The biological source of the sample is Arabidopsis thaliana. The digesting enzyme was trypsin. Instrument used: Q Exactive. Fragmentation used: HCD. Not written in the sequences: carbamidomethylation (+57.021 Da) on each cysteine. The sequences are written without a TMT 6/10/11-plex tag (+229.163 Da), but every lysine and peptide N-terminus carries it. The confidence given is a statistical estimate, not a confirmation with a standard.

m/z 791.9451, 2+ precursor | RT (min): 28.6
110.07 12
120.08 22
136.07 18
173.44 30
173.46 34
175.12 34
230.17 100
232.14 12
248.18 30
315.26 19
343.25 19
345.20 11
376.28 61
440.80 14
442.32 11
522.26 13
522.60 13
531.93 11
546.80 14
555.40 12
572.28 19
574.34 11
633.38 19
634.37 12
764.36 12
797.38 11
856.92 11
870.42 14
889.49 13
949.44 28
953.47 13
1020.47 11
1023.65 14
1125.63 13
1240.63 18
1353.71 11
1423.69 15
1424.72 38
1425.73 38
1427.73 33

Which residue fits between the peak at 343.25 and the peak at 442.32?
Observed difference: 99.07. Matching residue: valine (V). Residue mass: 99.07.

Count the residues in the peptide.
Length: 11 residues.

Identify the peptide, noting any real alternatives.
1. IVLVNQDSFYR [98%]

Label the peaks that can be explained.
120.08: imm(F), 136.07: imm(Y), 175.12: y1, 230.17: tag ion, 315.26: a1, 343.25: b1, 442.32: b2, 555.40: b3, 572.28: y4, 1240.63: y10

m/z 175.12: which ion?
It is y1 at m/z 175.12: the last residue (R), charge 1+.

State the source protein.
Uridine/cytidine kinase UKL1, chloroplastic (UKL2, Q9LK34), residues 91 to 101.

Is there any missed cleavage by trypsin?
It has none.

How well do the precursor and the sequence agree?
The error is +2.4 ppm relative to the theoretical m/z of 791.9432.